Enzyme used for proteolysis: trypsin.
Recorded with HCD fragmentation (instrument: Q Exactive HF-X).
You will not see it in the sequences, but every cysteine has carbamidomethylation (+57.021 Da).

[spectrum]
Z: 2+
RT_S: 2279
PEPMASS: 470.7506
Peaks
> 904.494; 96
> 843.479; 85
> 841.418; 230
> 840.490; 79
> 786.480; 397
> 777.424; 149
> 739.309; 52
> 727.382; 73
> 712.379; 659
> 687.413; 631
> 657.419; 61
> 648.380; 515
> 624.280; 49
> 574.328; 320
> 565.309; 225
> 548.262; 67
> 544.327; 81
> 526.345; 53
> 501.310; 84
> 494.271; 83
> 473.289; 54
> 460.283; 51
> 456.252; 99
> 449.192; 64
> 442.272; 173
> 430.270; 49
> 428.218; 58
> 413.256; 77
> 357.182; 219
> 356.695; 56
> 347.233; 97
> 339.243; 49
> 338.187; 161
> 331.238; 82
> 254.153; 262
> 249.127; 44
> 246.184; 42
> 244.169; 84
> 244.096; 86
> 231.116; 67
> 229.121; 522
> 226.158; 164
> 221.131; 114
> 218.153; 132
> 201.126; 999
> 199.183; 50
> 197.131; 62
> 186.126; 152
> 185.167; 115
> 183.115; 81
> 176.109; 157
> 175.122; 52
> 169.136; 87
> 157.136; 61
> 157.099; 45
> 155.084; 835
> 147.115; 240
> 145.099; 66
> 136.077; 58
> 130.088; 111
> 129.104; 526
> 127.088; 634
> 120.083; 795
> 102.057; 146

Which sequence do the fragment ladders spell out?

Taking the precursor at m/z 470.7506 with its charge of 2+, we get a neutral mass of 939.487 Da.

From the C-terminus, the y series, with water plus one proton (19.018) as its origin:
y1 147.115: +128.097 = K
y2 246.184: +99.069 = V
y3 347.233: +101.049 = T
y4 494.271: +147.038 = M(+15.99)
y5 565.309: +71.038 = A
y6 712.379: +147.070 = F
y7 841.418: +129.039 = E
From the final y ion to the full peptide (MH+): 99.08 = V

It matches VEFAM[+15.9949]TVK, which is 939.474 Da by calculation.

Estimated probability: 99%
Peak assignments: imm. E (102.057) | imm. F (120.083) | y1-18 (129.104) | y1-17 (130.088) | y1 (147.115) | a2 (201.126) | b2 (229.121) | y2 (246.184) | y3 (347.233) | y6^2 (356.695) | y4-64 (430.270) | y4 (494.271) | y5-64 (501.310) | y5 (565.309) | y6-64 (648.380) | y6 (712.379) | y7-64 (777.424) | y7 (841.418)
Looks chimeric with: GPVINEIAK [z=2] - b2 (155.084) | y2 (218.153) | b3 (254.153) | y3 (331.238) | y4 (460.283) | y5 (574.328) | y6 (687.413) | y7 (786.480)